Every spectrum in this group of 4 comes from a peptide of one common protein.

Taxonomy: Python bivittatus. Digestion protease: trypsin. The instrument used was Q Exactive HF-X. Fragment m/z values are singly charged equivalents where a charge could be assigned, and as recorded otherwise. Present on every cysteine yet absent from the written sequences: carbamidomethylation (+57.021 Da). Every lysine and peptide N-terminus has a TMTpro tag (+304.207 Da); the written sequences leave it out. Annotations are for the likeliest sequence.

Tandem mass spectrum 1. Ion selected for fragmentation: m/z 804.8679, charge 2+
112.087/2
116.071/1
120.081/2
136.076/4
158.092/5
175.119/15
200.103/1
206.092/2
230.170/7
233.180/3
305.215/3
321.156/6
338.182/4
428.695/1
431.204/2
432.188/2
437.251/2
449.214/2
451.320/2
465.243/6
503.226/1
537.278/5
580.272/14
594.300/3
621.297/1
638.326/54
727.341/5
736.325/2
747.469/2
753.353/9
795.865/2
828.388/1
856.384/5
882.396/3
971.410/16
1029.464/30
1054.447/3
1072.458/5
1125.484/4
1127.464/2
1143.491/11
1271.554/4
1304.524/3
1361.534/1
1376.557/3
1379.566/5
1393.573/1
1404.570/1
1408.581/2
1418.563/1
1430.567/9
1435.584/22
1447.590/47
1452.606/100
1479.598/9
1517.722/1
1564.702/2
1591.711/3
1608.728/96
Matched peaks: 175.12: y_1, 338.18: y_2, 537.28: y_4, 638.33: y_5, 753.35: y_6, 882.40: y_7, 1029.46: y_8, 465.24: b_1, 580.27: b_2, 727.34: b_3, 856.38: b_4, 971.41: b_5, 1072.46: b_6, 1143.49: b_7, 1271.55: b_8, 158.09: y_1-NH3, 321.16: y_2-NH3, 449.21: y_3-NH3, 621.30: y_5-NH3, 736.33: y_6-NH3, 1127.46: y_9-NH3, 1054.45: b_6-H2O, 1125.48: b_7-H2O, 437.25: a_1, 828.39: a_4, 795.87: prec-H2O²⁺, 1608.73: prec, 112.09: imm. R-NH3, 120.08: imm. F, 136.08: imm. Y, 305.22: intact tag
Suggested sequence: CDFEDTAQYR
Confidence: high, 99%

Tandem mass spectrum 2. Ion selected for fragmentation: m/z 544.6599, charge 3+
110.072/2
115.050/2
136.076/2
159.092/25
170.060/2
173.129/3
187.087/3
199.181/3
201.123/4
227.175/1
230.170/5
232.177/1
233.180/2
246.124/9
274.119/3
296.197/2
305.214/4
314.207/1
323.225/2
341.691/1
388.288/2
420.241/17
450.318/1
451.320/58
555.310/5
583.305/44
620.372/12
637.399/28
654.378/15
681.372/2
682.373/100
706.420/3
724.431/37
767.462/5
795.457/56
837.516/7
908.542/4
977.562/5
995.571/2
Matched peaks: 451.32: y_1, 637.40: y_2, 724.43: y_3, 837.52: y_4, 420.24: b_1, 583.31: b_2, 682.37: b_3, 795.46: b_4, 908.54: b_5, 995.57: b_6, 620.37: y_2-NH3, 706.42: y_3-H2O, 977.56: b_6-H2O, 555.31: a_2, 654.38: a_3, 767.46: a_4, 173.13: int IS-CO, 199.18: int II-CO, 201.12: int IS, 227.18: int II, 246.12: int SW-CO, 274.12: int SW, 296.20: int IIS-H2O, 314.21: int IIS, 136.08: imm. Y, 159.09: imm. W, 305.21: intact tag
Suggested sequence: DYVIISWK
Confidence: high, 99%

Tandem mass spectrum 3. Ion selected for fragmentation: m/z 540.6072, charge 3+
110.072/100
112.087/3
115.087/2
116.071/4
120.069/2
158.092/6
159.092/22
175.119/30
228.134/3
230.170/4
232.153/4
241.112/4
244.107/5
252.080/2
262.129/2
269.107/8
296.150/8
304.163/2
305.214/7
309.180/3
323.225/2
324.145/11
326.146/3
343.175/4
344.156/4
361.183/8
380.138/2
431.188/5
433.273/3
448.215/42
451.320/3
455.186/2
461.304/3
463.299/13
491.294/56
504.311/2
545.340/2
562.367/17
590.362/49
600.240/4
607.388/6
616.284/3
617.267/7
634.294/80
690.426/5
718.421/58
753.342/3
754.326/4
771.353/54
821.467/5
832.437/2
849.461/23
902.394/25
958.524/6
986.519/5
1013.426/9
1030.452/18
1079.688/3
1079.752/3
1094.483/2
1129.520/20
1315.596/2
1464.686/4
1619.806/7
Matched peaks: 175.12: y_1, 304.16: y_2, 361.18: y_3, 448.22: y_4, 634.29: y_5, 771.35: y_6, 902.39: y_7, 1030.45: y_8, 1129.52: y_9, 491.29: b_1, 590.36: b_2, 718.42: b_3, 849.46: b_4, 986.52: b_5, 158.09: y_1-NH3, 343.18: y_3-H2O, 344.16: y_3-NH3, 431.19: y_4-NH3, 616.28: y_5-H2O, 617.27: y_5-NH3, 753.34: y_6-H2O, 754.33: y_6-NH3, 1013.43: y_8-NH3, 832.44: b_4-NH3, 463.30: a_1, 562.37: a_2, 690.43: a_3, 821.47: a_4, 958.52: a_5, 1619.81: prec, 228.13: int VQ, 241.11: int MH-CO, 269.11: int MH, 296.15: int HW-CO, 324.15: int HW, 455.19: int MHW, 110.07: imm. H, 112.09: imm. R-NH3, 159.09: imm. W, 305.21: intact tag
Suggested sequence: WVQMHWSGER
Confidence: high, 99%

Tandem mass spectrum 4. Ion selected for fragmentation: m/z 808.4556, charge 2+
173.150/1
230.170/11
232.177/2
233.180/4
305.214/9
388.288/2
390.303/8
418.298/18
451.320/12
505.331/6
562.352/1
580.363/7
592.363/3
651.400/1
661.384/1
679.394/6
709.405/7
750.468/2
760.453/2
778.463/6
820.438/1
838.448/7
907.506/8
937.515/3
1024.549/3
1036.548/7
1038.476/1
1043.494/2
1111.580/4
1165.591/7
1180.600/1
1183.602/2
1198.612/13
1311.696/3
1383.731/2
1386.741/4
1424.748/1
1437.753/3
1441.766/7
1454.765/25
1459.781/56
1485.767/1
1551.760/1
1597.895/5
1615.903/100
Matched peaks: 451.32: y_1, 580.36: y_2, 709.41: y_3, 838.45: y_4, 937.52: y_5, 1024.55: y_6, 1111.58: y_7, 1198.61: y_8, 418.30: b_1, 505.33: b_2, 592.36: b_3, 679.39: b_4, 778.46: b_5, 907.51: b_6, 1036.55: b_7, 1165.59: b_8, 562.35: y_2-H2O, 820.44: y_4-H2O, 1180.60: y_8-H2O, 661.38: b_4-H2O, 760.45: b_5-H2O, 390.30: a_1, 651.40: a_4, 750.47: a_5, 1615.90: prec, 305.21: intact tag
Suggested sequence: ISSSVEEEK
Confidence: high, 99%

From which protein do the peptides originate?
Myomesin-1-like (LOC103061972, A0A9F2QWU4).

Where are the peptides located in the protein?
ISSSVEEEK (212-220), CDFEDTAQYR (327-336), WVQMHWSGER (441-450), DYVIISWK (510-517).

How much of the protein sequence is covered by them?
37 of its 1332 residues (3%).